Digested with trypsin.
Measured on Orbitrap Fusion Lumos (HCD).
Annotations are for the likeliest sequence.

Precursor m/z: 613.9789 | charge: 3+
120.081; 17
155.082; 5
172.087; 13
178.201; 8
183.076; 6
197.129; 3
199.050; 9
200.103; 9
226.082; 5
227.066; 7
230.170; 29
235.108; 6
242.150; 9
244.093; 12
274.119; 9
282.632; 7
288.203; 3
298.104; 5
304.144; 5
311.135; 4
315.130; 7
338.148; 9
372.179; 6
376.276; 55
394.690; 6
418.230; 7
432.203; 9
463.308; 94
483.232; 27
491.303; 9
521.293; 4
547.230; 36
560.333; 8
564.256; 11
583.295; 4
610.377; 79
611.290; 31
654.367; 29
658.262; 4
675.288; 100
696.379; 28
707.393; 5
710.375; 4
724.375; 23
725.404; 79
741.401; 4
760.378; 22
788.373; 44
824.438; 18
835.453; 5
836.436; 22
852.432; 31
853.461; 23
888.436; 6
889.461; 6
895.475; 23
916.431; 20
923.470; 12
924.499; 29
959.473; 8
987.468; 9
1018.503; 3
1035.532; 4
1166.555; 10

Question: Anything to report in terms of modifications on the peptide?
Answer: Yes, it carries oxidation on M2 and a TMT 6/10/11-plex tag on K13.

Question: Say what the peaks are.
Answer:
376.276 y1 +K(+229.16)
463.308 y2 +S
610.377 y3 +F
725.404 y4 +D
853.461 y5 +Q
924.499 y6 +A
304.144 b2 +RM(+15.99)
432.203 b3 +Q
547.230 b4 +D
274.119 b4²⁺
675.288 b5 +Q
338.148 b5²⁺
788.373 b6 +L
394.690 b6²⁺
916.431 b7 +Q
987.468 b8 +A
707.393 y4-H2O
835.453 y5-H2O
836.436 y5-NH3
418.230 y5-H2O²⁺
1035.532 y7-NH3
760.378 y11-NH3²⁺
483.232 b4-CH4SO
611.290 b5-CH4SO
658.262 b5-NH3
724.375 b6-CH4SO
852.432 b7-CH4SO
923.470 b8-CH4SO
1166.555 b10-CH4SO
888.436 a7
959.473 a8
200.103 internal QA
235.108 internal FS
242.150 internal QL
244.093 internal QD
315.130 internal AQD
120.081 immonium F
230.170 whole tag

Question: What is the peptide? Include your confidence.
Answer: RM(+15.99)QDQLQAQDFSK(+229.16) (confidence 99%)

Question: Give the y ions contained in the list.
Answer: y1, y2, y3, y4, y5 and y6.

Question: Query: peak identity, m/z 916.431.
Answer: mz=916.431; ion=b7; description=the first 7 residues (RMQDQLQ), charge 1+